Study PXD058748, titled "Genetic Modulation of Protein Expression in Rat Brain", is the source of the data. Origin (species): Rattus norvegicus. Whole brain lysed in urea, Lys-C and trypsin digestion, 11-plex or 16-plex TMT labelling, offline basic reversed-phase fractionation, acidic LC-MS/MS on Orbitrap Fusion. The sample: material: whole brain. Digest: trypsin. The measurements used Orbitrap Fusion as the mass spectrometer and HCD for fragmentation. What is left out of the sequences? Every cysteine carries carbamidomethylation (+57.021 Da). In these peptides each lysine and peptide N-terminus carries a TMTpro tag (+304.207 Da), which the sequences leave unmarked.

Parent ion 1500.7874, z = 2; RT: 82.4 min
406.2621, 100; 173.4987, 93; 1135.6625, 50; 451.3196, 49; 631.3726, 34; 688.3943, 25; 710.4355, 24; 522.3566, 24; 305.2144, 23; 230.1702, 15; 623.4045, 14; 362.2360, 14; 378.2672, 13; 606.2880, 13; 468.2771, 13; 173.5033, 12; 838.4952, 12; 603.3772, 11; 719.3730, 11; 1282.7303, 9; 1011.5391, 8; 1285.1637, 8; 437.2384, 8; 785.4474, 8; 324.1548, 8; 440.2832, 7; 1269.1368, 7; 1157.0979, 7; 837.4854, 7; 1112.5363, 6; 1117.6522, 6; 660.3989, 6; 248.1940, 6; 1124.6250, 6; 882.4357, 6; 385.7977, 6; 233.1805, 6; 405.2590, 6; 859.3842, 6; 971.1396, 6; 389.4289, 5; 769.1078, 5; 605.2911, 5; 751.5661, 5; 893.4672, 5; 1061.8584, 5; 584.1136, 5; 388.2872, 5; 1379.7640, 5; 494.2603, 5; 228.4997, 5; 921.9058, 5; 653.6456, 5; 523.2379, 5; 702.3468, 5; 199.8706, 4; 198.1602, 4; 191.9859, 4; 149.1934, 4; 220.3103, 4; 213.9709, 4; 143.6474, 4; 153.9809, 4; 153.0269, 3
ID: TPQGPPEIYSDTQFPSLQSTAK
Conf.: very strong
Not ruled out: nothing close
Modified residues: only the fixed ones; Intensity explained: 57%; Backbone bonds with an ion: 13 of 21; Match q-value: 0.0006; Neutral mass: 2999.560 Da; Order not fixed by the main ion series: P2-Q3, P6-E7, Y9-Q13, P15-L17
Annotation:
305.2144,cleaved tag
324.1548,internal PPE
378.2672,a1
406.2621,b1
437.2384,internal PPEI
451.3196,y1
522.3566,y2
603.3772,a3
606.2880,internal PQGPPE
623.4045,y3
631.3726,b3
660.3989,a4
688.3943,b4
710.4355,y4
785.4474,b5
838.4952,y5
1011.5391,b7
1117.6522,y8-H2O
1124.6250,b8
1135.6625,y8
1157.0979,y18^2
1282.7303,y9